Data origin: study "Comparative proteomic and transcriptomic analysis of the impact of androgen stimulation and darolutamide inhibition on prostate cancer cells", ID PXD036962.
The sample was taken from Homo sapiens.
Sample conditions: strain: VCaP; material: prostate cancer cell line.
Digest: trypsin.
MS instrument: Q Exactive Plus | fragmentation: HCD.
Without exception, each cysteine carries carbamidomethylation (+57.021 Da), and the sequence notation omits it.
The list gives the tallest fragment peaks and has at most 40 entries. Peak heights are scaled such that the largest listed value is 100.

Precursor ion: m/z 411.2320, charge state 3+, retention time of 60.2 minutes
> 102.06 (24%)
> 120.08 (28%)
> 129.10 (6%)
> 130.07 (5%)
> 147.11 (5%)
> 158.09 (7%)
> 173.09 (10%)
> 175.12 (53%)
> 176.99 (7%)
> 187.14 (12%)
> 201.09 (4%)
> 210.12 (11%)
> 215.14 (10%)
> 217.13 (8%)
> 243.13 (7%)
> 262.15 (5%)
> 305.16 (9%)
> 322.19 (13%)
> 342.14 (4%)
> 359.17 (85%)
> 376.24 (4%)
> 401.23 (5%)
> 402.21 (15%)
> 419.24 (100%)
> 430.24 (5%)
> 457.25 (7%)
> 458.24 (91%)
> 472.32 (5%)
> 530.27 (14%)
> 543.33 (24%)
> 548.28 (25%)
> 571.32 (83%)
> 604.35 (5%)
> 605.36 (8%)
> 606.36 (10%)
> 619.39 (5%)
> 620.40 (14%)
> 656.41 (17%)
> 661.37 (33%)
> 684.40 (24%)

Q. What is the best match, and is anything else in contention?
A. RSDVLLEPFR
Confidence: almost certain, 99%

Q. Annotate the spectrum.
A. 175.12 y(1)+ | 322.19 y(2)+ | 419.24 y(3)+ | 210.12 y(3)++ | 548.28 y(4)+ | 661.37 y(5)+ | 359.17 b(3)+ | 458.24 b(4)+ | 571.32 b(5)+ | 684.40 b(6)+ | 158.09 y(1)-NH3+ | 305.16 y(2)-NH3+ | 401.23 y(3)-H2O+ | 402.21 y(3)-NH3+ | 530.27 y(4)-H2O+ | 342.14 b(3)-NH3+ | 430.24 a(4)+ | 543.33 a(5)+ | 656.41 a(6)+ | 215.14 internal LE-CO | 243.13 internal LE | 102.06 imm(E) | 120.08 imm(F)

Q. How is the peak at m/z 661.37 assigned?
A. You are looking at y(5)+ at m/z 661.37, which corresponds to the last 5 residues (LEPFR), charge 1+.

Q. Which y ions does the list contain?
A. y1, y2, y3, y4 and y5.